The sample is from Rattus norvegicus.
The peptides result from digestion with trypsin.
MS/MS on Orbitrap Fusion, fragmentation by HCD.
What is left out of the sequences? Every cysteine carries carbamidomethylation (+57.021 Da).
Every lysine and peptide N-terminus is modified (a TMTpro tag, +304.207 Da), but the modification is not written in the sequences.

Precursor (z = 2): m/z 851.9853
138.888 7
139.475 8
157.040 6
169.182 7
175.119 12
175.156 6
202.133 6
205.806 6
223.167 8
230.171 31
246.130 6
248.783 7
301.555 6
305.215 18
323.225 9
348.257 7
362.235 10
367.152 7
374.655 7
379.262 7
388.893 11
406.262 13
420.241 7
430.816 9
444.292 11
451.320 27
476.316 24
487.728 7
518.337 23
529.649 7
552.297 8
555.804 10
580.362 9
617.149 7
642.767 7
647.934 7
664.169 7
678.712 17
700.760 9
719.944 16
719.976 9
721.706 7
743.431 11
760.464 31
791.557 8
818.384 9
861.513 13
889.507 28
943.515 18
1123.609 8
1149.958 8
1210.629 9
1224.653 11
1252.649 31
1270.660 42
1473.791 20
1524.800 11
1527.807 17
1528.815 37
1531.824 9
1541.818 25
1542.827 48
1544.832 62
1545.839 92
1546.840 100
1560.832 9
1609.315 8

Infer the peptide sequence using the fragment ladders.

The precursor ion at m/z 851.9853 carries charge 2+, so its neutral mass is 1701.956 Da.

y ions in order from the C-terminus, measured from water plus a proton (19.018):
y1 451.320: +432.302 = K(+304.21)
y2 580.362: +129.042 = E
y3 743.431: +163.069 = Y
y5 943.515: +200.084 = maybe A + E; order not shown
From the last y ion up to MH+: 759.45 = a gap, left open

b series, reading in from the N-terminus, initial value a proton (1.007):
b1 362.235: +361.228 = G with the terminal +304.21
b2 518.337: +156.102 = R
b4 760.464: +242.127 = maybe E + L/I; order not shown
b5 889.507: +129.043 = E
b7 1123.609: +234.102 = maybe A + Y, or F + S, or H + P; order not shown
b8 1252.649: +129.040 = E
Delta (MH+ - H2O - last b): 432.30 = K(+304.21)

Across the two ladders, b 889.507 to the complement of y 743.431: 71.03 = A

Result: GR[242.127]EAYEK, incomplete where a mass is shown.

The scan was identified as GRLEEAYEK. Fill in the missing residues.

242.127 = LE (calculated 242.127)
Calculated mass 1701.955 Da; observed 1701.956 Da.

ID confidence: very strong
Ions assigned:
intact tag 305.215
b1 362.235
y1 451.320
b2 518.337
y2 580.362
y3 743.431
b4 760.464
a5 861.513
b5 889.507
y5 943.515
b7 1123.609
a8 1224.653
b8 1252.649